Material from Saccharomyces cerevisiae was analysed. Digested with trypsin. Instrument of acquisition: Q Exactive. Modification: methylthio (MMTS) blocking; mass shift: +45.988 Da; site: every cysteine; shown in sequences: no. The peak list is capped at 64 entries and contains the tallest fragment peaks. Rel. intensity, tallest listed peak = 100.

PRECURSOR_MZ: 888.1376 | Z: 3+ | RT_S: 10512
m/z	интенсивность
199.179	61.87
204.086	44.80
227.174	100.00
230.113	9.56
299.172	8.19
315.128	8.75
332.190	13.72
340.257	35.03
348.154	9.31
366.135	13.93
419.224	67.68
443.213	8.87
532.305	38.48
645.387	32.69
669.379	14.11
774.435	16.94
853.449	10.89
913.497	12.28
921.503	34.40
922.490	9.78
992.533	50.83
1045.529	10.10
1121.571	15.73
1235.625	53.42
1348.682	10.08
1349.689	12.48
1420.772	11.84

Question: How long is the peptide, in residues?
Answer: It has 25 residues.

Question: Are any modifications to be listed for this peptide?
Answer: No, nothing to report.

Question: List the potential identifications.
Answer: ILIIDDVMTAGTAINEAFEIISNAK (0.99)

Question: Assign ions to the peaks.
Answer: 332.190 [y3]; 419.224 [y4]; 532.305 [y5]; 645.387 [y6]; 774.435 [y7]; 921.503 [y8]; 992.533 [y9]; 1121.571 [y10]; 1235.625 [y11]; 1348.682 [y12]; 227.174 [b2]; 340.257 [b3]; 913.497 [b8]; 199.179 [a2]; 230.113 [int TAG]; 315.128 [int NEA]; 348.154 [int EAF]; 443.213 [int IDDV]; 1349.689 [y12 iso1]

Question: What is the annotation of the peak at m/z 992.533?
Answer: The ion at m/z 992.533 is y9, corresponding to the last 9 residues (AFEIISNAK), charge 1+.

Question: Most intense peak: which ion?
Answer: m/z 227.174, ion b2, the first 2 residues (IL), charge 1+.

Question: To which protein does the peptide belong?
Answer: Orotate phosphoribosyltransferase 1 (URA5, P13298), residues 128 to 152.

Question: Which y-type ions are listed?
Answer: y3, y4, y5, y6, y7, y8, y9, y10, y11 and y12.